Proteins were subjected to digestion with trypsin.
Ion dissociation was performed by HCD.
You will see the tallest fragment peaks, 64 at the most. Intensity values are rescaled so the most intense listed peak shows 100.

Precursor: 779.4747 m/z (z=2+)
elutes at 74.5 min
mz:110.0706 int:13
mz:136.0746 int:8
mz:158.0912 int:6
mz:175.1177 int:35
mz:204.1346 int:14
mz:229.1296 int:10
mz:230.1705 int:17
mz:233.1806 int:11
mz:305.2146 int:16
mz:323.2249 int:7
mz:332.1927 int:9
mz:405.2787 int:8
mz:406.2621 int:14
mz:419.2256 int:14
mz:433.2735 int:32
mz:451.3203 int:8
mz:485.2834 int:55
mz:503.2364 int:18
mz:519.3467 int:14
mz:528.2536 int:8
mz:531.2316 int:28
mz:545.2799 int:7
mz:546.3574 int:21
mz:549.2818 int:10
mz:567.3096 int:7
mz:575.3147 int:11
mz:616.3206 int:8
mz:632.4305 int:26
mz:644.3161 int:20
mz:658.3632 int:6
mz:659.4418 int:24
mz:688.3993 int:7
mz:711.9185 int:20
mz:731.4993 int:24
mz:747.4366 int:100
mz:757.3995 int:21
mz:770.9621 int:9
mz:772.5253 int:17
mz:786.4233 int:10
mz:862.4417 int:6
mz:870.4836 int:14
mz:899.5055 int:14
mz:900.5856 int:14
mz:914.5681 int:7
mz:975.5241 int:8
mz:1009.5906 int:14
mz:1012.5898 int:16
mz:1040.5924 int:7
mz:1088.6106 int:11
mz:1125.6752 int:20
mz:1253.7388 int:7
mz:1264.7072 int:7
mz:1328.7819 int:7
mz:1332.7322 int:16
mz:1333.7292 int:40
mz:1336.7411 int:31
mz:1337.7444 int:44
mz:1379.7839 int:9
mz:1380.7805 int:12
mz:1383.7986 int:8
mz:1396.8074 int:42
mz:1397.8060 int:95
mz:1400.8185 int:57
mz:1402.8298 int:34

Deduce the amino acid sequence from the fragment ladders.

The precursor m/z of 779.4747 at charge 2+ translates to a neutral mass of 1556.935 Da.

y series, C-terminal end first, starting from the mass of water plus a proton (19.018):
y1 175.1177: +156.0999 = R
y(n) 545.2799: +370.1622 = residues not identified by this step
y(n) 658.3632: +113.0833 = L/I
y(n) 786.4233: +128.0601 = Q
y(n) 899.5055: +113.0822 = L/I
y(n) 1012.5898: +113.0843 = L/I
y(n) 1125.6752: +113.0854 = L/I
Step from the last y ion to MH+: 432.27 = Q with the terminal +304.21

b ions: N-terminus first, starting mass one proton (1.007):
b1 433.2735: +432.2662 = Q with the terminal +304.21
b2 546.3574: +113.0839 = L/I
b3 659.4418: +113.0844 = L/I
b4 772.5253: +113.0835 = L/I
b5 900.5856: +128.0603 = Q

These steps get as far as [TMTpro]-QLLLQL{370.1622}R, leaving the gaps open. Each L may be isoleucine.

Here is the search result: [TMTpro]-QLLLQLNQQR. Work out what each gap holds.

The gap of 370.1622 is NQQ, calculated 370.160.
Total: 1556.932 Da calculated, 1556.935 Da from the precursor.

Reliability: very strong
Fragment ions: 158.09 y1-NH3; 175.12 y1; 305.21 intact tag; 405.28 a1; 433.27 b1; 528.25 y4-NH3; 545.28 y4; 546.36 b2; 658.36 y5; 659.44 b3; 770.96 parent-NH3^2+; 772.53 b4; 786.42 y6; 899.51 y7; 900.59 b5; 1012.59 y8; 1125.68 y9
Probable co-eluting peptide: [TMTpro]-TLLVYDM[Oxidation]NLR (2+, m/z 779.43): 519.35 b2; 549.28 y4; 632.43 b3; 731.50 b4; 1009.59 b6